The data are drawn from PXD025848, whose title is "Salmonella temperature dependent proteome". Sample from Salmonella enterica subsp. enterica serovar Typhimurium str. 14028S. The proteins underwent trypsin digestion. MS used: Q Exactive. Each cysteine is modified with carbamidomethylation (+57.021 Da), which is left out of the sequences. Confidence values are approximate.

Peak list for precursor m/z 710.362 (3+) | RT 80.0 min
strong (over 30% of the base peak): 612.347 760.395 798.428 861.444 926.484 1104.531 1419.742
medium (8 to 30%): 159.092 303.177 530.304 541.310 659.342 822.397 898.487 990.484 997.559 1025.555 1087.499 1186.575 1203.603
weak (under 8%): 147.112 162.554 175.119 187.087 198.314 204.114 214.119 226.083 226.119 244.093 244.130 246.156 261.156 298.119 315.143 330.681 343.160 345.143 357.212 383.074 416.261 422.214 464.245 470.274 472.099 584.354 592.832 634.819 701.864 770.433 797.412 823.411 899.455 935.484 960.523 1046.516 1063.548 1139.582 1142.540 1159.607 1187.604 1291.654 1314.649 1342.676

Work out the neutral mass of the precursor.
2128.064 Da. Working: subtract the proton mass 1.00728 from the m/z, then multiply by 3.

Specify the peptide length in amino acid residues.
19 residues in total.

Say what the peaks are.
175.12 y1 +R; 246.16 y2 +A; 303.18 y3 +G; 416.26 y4 +I; 530.30 y5 +N; 659.34 y6 +E; 760.40 y7 +T; 861.44 y8 +T; 990.48 y9 +E; 1104.53 y10 +N; 1203.60 y11 +V; 470.27 b4; 541.31 b5 +A; 612.35 b6 +A; 798.43 b7 +W; 926.48 b8 +Q; 1025.56 b9 +V; 634.82 b11^2+ +NE; 1087.50 y10-17; 1186.58 y11-17; 584.35 a6; 770.43 a7; 898.49 a8; 997.56 a9; 214.12 VN internal; 226.08 NE-18 internal; 244.09 NE internal; 315.14 WQ internal; 343.16 VNE internal; 345.14 NET internal; 159.09 imm W

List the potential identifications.
RIAEAAWQVNETTENIGAR
Est. probability: 99%
Other candidates: none close
Probably mixed in: KDIQLGEDFINK, charge 2, m/z 710.38; its peaks: 147.11 y1; 244.13 b2; 261.16 y2; 357.21 b3; 822.40 y7; 935.48 y8; 1046.52 b9; 1063.55 y9; 1159.61 b10; 1291.65 y11